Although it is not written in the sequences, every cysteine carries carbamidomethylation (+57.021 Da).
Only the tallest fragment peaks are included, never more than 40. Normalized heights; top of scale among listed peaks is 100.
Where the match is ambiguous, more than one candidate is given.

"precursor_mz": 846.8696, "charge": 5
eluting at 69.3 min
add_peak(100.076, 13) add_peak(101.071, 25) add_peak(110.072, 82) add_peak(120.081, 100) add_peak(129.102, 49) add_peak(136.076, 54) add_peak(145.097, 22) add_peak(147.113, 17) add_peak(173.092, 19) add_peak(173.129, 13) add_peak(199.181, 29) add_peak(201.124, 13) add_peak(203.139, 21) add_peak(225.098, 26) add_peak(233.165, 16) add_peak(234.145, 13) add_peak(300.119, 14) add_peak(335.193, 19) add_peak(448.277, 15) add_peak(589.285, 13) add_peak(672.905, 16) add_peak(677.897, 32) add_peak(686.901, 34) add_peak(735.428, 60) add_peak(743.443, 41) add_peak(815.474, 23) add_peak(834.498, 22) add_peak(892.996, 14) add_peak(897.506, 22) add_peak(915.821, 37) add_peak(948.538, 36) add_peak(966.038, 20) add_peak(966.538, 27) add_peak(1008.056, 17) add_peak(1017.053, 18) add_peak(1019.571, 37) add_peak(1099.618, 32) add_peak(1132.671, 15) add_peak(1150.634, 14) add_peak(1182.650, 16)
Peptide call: LLSHSLLVTLASHLPSDFTPAVHASLDKFLANVSTVLTSK
Estimated probability: 0.90
Modifications: none; Formula: C193H313N49O57; Mass error: +0.4 ppm; Backbone bonds with an ion: 16 of 39; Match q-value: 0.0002; Organism: Bos taurus; Precursor neutral mass: 4229.312 Da
Explained peaks:
imm. H 110.07
imm. F 120.08
y1-H2O 129.10
y1 147.11
internal LS-CO 173.13
a2 199.18
internal LS 201.12
internal SH 225.10
y2 234.15
internal PSD 300.12
y3 335.19
y4 448.28
b13-H2O++ 677.90
b13++ 686.90
y7 735.43
b14++ 743.44
y8 834.50
b17++ 893.00
y17++ 897.51
y26+++ 915.82
y9 948.54
y18++ 966.04
b18++ 966.54
b19-H2O++ 1008.06
b19++ 1017.05
y10 1019.57
y21++ 1099.62
y11 1132.67
b22++ 1150.63

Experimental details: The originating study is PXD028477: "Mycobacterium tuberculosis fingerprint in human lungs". Organisms in this study: Homo sapiens and Mycobacterium tuberculosis H37Rv. Experimental condition: material: exhaled breath condensate; extract: total protein, trypsin digest. enzyme=trypsin. Instrument for these spectra: Q Exactive HF-X.